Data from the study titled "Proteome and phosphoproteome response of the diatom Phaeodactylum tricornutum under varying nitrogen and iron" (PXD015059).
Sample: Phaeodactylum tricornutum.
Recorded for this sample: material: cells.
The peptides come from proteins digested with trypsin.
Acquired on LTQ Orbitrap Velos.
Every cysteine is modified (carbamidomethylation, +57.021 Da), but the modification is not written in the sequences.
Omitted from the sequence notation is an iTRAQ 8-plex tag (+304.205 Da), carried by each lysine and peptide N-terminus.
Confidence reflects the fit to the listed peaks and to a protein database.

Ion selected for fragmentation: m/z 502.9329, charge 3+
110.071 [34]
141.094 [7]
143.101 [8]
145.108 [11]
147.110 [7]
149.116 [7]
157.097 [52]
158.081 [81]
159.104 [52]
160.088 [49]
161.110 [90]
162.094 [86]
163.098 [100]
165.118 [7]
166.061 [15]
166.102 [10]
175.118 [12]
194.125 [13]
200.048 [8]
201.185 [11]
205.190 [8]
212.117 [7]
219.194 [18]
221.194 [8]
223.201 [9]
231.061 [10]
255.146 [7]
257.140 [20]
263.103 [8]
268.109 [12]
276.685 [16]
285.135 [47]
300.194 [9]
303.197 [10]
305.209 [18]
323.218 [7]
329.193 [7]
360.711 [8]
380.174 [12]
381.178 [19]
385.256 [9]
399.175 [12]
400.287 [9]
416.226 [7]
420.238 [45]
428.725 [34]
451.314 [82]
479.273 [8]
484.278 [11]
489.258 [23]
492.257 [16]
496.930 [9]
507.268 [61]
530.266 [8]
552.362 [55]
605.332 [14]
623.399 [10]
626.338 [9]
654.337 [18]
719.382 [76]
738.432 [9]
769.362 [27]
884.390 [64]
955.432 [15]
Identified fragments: 276.69 [y2++], 303.20 [y3-H2O++], 305.21 [intact tag], 360.71 [y4-H2O++], 420.24 [b1+], 451.31 [y1+], 479.27 [a2+], 489.26 [b2-H2O+], 496.93 [parent-H2O+++], 507.27 [b2+], 552.36 [y2+], 623.40 [y3+], 626.34 [a3+], 654.34 [b3+], 738.43 [y4+], 769.36 [b4+], 884.39 [b5+], 955.43 [b6+]
Proposed peptide: DSFDDATK
P(correct): 99%
Formula: C51[13C]14H103N15[15N]2O23
Bonds covered: 7 of 7
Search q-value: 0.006
Source protein: Protein fucoxanthin chlorophyll a/c protein (PTTT1_LOCUS50574, A0A8J9X892)
Residues: 158-165
Termini: one end was not made by the enzyme
Residues whose order the peaks leave open: none